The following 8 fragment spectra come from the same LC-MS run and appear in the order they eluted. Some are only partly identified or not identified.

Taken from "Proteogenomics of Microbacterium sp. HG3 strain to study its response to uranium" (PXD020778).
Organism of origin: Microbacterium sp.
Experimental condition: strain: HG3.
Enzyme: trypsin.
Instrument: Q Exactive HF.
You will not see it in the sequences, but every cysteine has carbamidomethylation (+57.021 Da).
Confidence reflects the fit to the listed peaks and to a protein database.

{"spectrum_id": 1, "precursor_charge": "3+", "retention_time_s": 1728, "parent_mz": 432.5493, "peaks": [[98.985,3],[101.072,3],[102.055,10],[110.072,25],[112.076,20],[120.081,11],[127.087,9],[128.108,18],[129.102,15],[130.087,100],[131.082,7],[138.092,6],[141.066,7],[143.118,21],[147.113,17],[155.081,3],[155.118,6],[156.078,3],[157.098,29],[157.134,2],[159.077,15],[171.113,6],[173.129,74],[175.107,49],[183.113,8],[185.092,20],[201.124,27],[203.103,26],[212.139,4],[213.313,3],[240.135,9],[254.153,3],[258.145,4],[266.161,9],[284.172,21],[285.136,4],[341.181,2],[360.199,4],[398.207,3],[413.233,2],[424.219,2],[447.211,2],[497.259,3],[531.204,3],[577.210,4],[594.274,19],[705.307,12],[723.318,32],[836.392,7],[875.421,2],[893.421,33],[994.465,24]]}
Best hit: TTVTGIEM(diox)FHK - good
Mods: dioxidation on M8 | Elemental formula: C56H90N14O19S
Ions assigned:
ion	m/z
imm. E	102.055
imm. H	110.072
imm. F	120.081
y(1)-H2O	129.102
y(1)-NH3	130.087
int TG-CO	131.082
int TG-H2O	141.066
int GI-CO	143.118
y(1)	147.113
int TG	159.077
int GI	171.113
int TV-CO	173.129
a(2)	175.107
int TV-H2O	183.113
b(2)-H2O	185.092
int TV	201.124
b(2)	203.103
int VTG-H2O	240.135
int VTG	258.145
y(2)-H2O	266.161
y(2)	284.172
int FH	285.136
y(3)-H2O	413.233
y(7) 2+	447.211
int EM(diox)FH	577.210
y(4)	594.274
y(5)-H2O	705.307
y(5)	723.318
y(6)	836.392
y(7)-H2O	875.421
y(7)	893.421
y(8)	994.465

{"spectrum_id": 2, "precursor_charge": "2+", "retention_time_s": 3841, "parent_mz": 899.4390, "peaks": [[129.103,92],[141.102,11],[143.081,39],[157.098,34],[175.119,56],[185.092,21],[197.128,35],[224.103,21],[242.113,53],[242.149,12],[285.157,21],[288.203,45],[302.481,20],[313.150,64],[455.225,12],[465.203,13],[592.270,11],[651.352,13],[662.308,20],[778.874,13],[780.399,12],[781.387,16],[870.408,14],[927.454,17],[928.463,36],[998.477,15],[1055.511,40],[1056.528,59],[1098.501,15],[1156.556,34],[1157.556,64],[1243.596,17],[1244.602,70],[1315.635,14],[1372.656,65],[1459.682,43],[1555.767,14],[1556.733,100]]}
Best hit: unidentified

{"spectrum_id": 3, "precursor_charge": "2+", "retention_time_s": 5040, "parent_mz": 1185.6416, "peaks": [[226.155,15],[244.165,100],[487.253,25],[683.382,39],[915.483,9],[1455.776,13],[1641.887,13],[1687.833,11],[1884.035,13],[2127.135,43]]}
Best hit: ARAVGIDLGTTN(deam)SVVSVLEGGEPK - tentative; or ARAVGIDLGTTNSVVSVLEGGEPK at M+1 - speculative
Ions assigned, taking the likeliest candidate:
ion	m/z
y(2)-H2O	226.155
y(2)	244.165
y(5)	487.253
b(7)	683.382
y(9)	915.483
b(15)	1455.776
b(17)	1641.887
b(19)	1884.035
b(22)	2127.135

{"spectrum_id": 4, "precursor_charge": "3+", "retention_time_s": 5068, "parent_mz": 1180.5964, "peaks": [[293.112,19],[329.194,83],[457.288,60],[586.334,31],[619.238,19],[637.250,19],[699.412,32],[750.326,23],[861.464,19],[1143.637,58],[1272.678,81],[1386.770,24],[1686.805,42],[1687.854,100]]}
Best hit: TDYEAGIGLGKYNDIQIGDEIETTELIEKPRG at M+2 - good
Mods: none | Elemental formula: C154H245N39O56
Ions assigned:
ion	m/z
int YE	293.112
y(3)	329.194
y(4)	457.288
y(5)	586.334
b(6)-H2O	619.238
b(6)	637.250
y(6)	699.412
b(7)	750.326
y(10)	1143.637
y(11)	1272.678

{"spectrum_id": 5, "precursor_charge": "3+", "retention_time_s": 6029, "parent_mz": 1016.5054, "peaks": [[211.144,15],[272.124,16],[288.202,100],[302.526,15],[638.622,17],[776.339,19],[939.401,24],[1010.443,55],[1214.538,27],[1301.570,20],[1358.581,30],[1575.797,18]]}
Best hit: LGYPLVVRPSFTMGGLGSGFAYDEEDLR at M+1 - good
Mods: none | Elemental formula: C138H208N34O42S
Ions assigned:
ion	m/z
int PL	211.144
y(2)	288.202
y(6)	776.339
y(7)	939.401
y(8)	1010.443
y(10)	1214.538
y(11)	1301.570
y(12)	1358.581

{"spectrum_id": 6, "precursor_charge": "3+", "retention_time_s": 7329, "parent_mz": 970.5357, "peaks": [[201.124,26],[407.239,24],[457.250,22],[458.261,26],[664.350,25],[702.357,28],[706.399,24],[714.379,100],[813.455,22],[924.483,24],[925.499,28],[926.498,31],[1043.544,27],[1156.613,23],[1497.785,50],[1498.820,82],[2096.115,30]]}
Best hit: TIRDLDTVELILDAQGLLDSIRGPQR at M+2 - tentative
Ions assigned:
ion	m/z
int TV	201.124
y(7) 2+	407.239
y(4)	457.250
b(6)	714.379
y(7)	813.455
b(17)-NH3 2+	925.499
b(9)	1043.544
b(10)	1156.613

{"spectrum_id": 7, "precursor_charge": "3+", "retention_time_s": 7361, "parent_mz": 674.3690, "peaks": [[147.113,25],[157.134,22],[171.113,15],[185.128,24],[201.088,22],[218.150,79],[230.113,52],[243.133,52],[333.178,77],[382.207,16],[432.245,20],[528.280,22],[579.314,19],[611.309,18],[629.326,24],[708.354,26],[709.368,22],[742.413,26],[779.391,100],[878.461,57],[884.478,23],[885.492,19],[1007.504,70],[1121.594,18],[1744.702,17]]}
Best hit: TQGGAITLAALEVAEFVEAK at M+3 - good
Mods: none | Elemental formula: C90H148N22O30
Ions assigned:
ion	m/z
y(1)	147.113
y(2)	218.150
b(2)	230.113
b(6)	528.280
b(7)-H2O	611.309
b(7)	629.326
b(8)	742.413
b(10)	884.478

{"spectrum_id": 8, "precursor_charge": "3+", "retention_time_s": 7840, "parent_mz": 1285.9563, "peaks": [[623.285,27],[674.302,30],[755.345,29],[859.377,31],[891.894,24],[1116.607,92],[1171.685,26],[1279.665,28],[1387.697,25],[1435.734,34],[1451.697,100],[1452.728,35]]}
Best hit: AETSDVANAVLDGADAVMLSGETSVGDYPVVVVETM(ox)AR at M+1 - tentative
Ions assigned:
ion	m/z
y(5)	623.285
b(7)	674.302
b(9)	859.377
y(10)	1116.607
y(11)	1279.665
y(13)	1451.697